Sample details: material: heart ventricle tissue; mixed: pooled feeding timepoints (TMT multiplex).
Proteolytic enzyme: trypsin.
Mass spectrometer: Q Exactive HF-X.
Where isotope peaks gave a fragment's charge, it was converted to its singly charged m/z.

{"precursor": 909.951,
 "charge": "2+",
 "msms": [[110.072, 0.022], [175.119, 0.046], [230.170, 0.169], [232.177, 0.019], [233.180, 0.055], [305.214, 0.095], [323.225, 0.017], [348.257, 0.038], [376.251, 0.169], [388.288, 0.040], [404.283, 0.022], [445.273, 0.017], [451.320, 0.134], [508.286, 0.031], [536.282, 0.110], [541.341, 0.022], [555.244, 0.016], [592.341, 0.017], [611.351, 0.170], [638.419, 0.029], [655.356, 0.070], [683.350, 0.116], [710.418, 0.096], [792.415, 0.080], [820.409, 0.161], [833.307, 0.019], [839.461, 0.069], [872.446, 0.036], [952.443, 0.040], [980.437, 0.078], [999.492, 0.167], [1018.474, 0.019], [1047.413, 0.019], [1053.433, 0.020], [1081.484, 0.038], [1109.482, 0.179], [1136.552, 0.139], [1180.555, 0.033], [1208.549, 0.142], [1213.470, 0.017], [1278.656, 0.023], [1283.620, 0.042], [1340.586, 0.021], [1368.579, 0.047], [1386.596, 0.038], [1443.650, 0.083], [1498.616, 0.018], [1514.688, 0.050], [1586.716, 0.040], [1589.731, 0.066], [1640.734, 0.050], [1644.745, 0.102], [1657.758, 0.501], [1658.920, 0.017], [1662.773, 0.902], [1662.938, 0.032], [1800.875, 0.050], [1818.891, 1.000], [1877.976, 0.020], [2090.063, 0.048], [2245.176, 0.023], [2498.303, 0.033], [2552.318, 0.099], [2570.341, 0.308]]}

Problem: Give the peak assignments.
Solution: 451.320: y1 +K(+304.21); 611.351: y2 +C(+57.02); 710.418: y3 +V; 839.461: y4 +E; 999.492: y5 +C(+57.02); 1136.552: y6 +H; 1283.620: y7 +F; 1443.650: y8 +C(+57.02); 376.251: b1 +(+304.21)-A; 536.282: b2 +C(+57.02); 683.350: b3 +F; 820.409: b4 +H; 980.437: b5 +C(+57.02); 1109.482: b6 +E; 555.244: b6^2; 1208.549: b7 +V; 1368.579: b8 +C(+57.02); 348.257: a1; 508.286: a2; 655.356: a3; 792.415: a4; 952.443: a5; 1081.484: a6; 1180.555: a7; 1340.586: a8; 1818.891: parent; 110.072: imm H; 305.214: whole tag

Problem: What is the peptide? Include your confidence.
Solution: (+304.21)-AC(+57.02)FHC(+57.02)EVC(+57.02)K(+304.21)
Match probability: 99%
Other contenders: none found

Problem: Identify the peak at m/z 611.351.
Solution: That's y2 at m/z 611.351, in other words the last 2 residues (CK), charge 1+.

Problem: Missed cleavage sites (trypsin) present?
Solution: None present.